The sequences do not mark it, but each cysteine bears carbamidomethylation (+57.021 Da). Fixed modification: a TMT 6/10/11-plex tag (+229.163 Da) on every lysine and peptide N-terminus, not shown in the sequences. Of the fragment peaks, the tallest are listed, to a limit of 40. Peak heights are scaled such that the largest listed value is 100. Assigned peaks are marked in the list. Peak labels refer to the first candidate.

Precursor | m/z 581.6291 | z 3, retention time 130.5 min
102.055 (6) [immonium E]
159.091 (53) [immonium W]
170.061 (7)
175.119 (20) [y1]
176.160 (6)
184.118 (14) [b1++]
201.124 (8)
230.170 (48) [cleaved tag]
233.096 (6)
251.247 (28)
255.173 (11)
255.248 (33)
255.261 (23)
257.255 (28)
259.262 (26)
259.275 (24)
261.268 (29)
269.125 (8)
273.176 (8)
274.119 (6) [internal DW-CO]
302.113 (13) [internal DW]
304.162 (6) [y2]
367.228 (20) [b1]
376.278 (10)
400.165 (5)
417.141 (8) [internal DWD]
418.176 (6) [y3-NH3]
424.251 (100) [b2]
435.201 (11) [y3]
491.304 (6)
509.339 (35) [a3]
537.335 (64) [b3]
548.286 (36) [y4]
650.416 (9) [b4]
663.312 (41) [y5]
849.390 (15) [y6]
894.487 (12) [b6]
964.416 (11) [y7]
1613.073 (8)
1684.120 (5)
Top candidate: HGIIEDWDLMER (firm, 99%)
Elemental formula: C74[13C]4H120N19[15N]O23S; Theoretical neutral mass: 1741.8660 Da; Error: -0.3 ppm; Matched intensity: 66%; Bond coverage: 11 of 11; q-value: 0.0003; Measured neutral mass: 1741.865 Da; Order not fixed by the main ion series: none

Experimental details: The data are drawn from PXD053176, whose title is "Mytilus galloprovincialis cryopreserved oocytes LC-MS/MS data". Source organism: Mytilus galloprovincialis. The sample: material: oocytes; multiplexed conditions: seawater control, DMSO 1.5 M, ethylene glycol 1.5 M, each cryoprotectant with flash freezing or monitored slow freezing; fraction: 3. Peptides were produced with trypsin as the protease. The peptides were measured on LTQ Orbitrap Elite.